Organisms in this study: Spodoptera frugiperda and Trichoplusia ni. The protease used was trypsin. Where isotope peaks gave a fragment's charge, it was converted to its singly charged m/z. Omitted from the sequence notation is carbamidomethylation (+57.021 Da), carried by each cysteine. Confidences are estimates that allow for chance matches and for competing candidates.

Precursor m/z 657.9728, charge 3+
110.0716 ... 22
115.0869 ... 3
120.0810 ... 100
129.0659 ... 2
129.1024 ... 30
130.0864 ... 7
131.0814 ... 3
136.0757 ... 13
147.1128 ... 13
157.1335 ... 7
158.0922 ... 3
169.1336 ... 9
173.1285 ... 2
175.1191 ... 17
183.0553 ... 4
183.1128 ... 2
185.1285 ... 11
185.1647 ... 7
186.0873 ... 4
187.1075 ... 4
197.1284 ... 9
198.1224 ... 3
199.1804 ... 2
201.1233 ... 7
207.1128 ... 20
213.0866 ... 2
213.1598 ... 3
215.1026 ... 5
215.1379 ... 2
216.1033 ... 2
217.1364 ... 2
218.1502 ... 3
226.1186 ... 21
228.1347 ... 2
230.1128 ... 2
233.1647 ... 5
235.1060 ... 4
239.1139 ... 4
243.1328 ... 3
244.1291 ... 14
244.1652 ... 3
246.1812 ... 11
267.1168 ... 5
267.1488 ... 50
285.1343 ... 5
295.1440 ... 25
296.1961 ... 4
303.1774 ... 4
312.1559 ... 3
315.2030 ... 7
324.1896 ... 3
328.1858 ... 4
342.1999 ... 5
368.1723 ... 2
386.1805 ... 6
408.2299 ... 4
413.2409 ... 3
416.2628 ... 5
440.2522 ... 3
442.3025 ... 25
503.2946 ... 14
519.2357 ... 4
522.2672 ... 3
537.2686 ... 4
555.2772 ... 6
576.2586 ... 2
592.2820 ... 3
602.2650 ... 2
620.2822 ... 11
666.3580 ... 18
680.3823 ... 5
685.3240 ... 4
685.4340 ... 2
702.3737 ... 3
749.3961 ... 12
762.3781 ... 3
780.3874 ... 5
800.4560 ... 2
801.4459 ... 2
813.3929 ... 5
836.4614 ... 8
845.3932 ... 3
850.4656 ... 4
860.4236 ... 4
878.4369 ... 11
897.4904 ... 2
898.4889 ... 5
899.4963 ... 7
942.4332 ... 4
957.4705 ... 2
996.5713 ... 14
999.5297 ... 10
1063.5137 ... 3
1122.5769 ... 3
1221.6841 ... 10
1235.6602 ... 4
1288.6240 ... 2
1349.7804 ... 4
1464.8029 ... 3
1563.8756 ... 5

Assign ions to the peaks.
110.0716 -> imm(H) | 120.0810 -> imm(F) | 136.0757 -> imm(Y) | 158.0922 -> y1-NH3 | 175.1191 -> y1 | 207.1128 -> a2 | 235.1060 -> b2 | 303.1774 -> y2 | 368.1723 -> internal FHT-H2O | 386.1805 -> internal FHT | 416.2628 -> y3 | 503.2946 -> y4 | 519.2357 -> b4 | 620.2822 -> b5 | 666.3580 -> y5 | 749.3961 -> y6-CH4SO | 813.3929 -> y6 | 845.3932 -> b7 | 878.4369 -> y7-CH4SO | 942.4332 -> y7 | 1063.5137 -> y9-CH4SO | 1288.6240 -> y11-CH4SO

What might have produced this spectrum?
SFFHTPQGQEM[+15.9949]YSLQR [confident, 99%]

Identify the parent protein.
Tyrosine-protein kinase receptor (LOC118270523, A0A9R0DWM3, Spodoptera frugiperda), residues 1348 to 1363.

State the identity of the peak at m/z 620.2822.
m/z 620.2822 is identified as b5, representing the first 5 residues (SFFHT), charge 1+.

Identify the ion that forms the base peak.
Assignment for m/z 120.0810: imm(F), i.e. the immonium ion of phenylalanine.